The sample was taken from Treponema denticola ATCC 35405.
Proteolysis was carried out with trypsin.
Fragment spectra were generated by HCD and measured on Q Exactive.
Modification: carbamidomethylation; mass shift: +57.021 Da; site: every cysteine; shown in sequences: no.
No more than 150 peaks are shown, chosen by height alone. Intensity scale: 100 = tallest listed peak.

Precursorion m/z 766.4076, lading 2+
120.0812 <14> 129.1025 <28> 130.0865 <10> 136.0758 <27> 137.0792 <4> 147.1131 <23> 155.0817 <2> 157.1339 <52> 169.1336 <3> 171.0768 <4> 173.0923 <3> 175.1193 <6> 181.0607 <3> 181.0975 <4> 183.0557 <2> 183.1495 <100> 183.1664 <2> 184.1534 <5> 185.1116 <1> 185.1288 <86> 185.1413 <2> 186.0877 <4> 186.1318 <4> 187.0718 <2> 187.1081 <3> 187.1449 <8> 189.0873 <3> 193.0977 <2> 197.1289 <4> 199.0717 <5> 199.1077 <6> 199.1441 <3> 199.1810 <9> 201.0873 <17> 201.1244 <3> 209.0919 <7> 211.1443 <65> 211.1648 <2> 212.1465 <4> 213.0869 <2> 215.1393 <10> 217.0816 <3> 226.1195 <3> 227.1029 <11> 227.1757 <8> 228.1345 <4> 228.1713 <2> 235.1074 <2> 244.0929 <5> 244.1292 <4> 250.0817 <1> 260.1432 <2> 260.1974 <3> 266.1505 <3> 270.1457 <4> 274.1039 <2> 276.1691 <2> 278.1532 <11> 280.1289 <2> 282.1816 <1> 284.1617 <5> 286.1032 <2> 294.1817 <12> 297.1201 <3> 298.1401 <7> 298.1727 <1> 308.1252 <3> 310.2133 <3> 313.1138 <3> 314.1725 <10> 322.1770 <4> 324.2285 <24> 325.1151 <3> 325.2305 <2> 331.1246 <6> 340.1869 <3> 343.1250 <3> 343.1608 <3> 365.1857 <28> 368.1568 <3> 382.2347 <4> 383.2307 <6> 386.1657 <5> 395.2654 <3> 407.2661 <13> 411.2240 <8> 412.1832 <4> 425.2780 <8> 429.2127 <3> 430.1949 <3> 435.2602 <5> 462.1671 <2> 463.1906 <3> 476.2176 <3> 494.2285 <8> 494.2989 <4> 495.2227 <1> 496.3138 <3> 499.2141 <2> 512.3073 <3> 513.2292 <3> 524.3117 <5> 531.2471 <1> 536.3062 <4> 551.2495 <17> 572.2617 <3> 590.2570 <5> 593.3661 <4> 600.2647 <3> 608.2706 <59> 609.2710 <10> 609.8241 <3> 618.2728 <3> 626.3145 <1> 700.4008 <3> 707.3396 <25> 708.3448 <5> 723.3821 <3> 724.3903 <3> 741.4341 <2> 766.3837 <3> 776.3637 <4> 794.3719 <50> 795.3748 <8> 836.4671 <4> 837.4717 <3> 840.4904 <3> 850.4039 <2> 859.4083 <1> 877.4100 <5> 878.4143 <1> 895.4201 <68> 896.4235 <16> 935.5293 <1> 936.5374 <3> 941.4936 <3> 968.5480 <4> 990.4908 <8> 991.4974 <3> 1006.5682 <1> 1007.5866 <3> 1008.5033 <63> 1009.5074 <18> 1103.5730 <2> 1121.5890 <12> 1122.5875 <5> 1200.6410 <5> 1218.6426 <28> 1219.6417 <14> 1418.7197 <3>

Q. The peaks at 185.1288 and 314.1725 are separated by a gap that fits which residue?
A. The gap comes to 129.0437. The residue that fits is glutamate (E), residue mass 129.0426.

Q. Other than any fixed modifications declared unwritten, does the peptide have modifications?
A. Nope.

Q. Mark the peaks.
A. 183.1495: internal PI-CO, 185.1288: b2, 895.4201: y9, 211.1443: internal PI, 1008.5033: y10, 608.2706: y6, 157.1339: a2, 794.3719: y8, 365.1857: y3, 129.1025: y1-H2O, 1218.6426: y12, 707.3396: y7, 324.2285: internal PIL, 147.1131: y1, 1009.5074: y10 13C, 551.2495: y5, 201.0873: internal AE, 896.4235: y9 13C, 1219.6417: y12 13C, 1121.5890: y11, 278.1532: y2, 227.1029: internal EP, 314.1725: b3, 609.2710: y6 13C, 215.1393: internal LT, 130.0865: y1-NH3, 199.1810: internal IL-CO, 795.3748: y8 13C, 425.2780: internal PILT, 494.2285: y4, 227.1757: internal IL, 411.2240: b4, 187.1449: internal LT-CO, 990.4908: y10-H2O, 298.1401: internal AEP, 209.0919: internal EP-H2O, 383.2307: a4, 331.1246: internal GGES, 199.1077: internal EP-CO, 1122.5875: y11 13C, 877.4100: y9-H2O, 199.0717: internal ES-H2O, 244.0929: internal GGE, 590.2570: y6-H2O, 524.3117: b5, 1200.6410: y12-H2O, 708.3448: y7 13C, 184.1534: internal PI-CO 13C, 171.0768: internal TS-H2O, 776.3637: y8-H2O, 186.1318: b2 13C, 197.1289: internal LT-H2O, 244.1292: internal SVG, 212.1465: internal PI 13C, 322.1770: internal EPI-H2O, 991.4974: y10-H2O 13C, 496.3138: a5, 189.0873: internal TS, 476.2176: y4-H2O, 512.3073: internal PILTS, 187.1081: internal SV, 173.0923: internal AE-CO, 217.0816: internal ES, 343.1608: internal VGGE, 1418.7197: y14, 340.1869: internal EPI, 226.1195: internal SVG-H2O, 609.8241: y12²⁺, 260.1432: y2-H2O, 325.2305: internal PIL 13C, 274.1039: internal GES, 280.1289: internal AEP-H2O, 187.0718: internal GE, 1103.5730: y11-H2O, 878.4143: y9-H2O 13C

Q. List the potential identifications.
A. IAEPILTSVGGESMK 0.99